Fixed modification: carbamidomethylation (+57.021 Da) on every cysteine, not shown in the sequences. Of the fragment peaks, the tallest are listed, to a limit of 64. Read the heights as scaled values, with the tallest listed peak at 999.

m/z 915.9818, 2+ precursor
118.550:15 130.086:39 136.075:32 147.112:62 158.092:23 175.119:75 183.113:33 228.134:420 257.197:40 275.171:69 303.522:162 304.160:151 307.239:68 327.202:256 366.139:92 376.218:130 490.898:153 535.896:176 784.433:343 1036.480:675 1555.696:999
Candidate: LNVINQLTNNETTTQK
Chance of being right: 90%
Mods: none; Elemental formula: C76H131N23O29; Cleavages seen: 6 of 15; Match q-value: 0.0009; Residues the ladder does not order: L1-N2, I4-L7, T8-T13
Assignments:
| m/z | ion |
|---|---|
| 147.112 | y1+ |
| 275.171 | y2+ |
| 376.218 | y3+ |
| 1036.480 | y9+ |
| 228.134 | b2+ |
| 327.202 | b3+ |
| 130.086 | y1-NH3+ |

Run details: The biological source of the sample is Chlamydomonas reinhardtii. The sample was digested using trypsin. The measurements were made on Q Exactive HF.